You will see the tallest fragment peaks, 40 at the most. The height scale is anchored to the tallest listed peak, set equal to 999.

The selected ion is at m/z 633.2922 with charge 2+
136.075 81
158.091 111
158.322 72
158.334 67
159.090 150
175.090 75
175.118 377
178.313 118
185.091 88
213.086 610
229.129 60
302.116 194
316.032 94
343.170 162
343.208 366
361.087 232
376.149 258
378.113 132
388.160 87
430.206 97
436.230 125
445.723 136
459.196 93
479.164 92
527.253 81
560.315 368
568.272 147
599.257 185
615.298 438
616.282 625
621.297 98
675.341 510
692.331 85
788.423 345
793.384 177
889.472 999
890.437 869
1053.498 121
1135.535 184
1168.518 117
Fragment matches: 890.437 = y8, 213.086 = b2, 175.118 = y1, 343.208 = y3, 376.149 = b3, 793.384 = y7, 445.723 = y8++, 1053.498 = y9, 1168.518 = y10, 158.091 = y1-NH3, 621.297 = y5, 185.091 = a2, 692.331 = y6, 527.253 = y9++, 136.075 = Y immonium, 229.129 = y2-NH3
Shortlist:
  PDYPTAYDPAR | 99%
Modified residues: none; Precursor error: -2.0 ppm; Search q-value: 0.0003; Neutral mass: 1264.570 Da; Order not shown by the fragments: Y7-D8, P9-A10

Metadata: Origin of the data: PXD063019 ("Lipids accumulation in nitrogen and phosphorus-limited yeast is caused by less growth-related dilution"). The study's record names Yarrowia lipolytica and Rhodotorula toruloides. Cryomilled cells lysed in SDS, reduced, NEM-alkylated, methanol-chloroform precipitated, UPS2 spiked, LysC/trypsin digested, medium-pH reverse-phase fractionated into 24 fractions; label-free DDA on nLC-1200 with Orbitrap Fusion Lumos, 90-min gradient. Sample conditions: strain: IFO0880; material: cells; method: label-free data-dependent acquisition, Orbitrap Fusion Lumos. Proteolytic enzyme: trypsin. Which fragmentation method? HCD.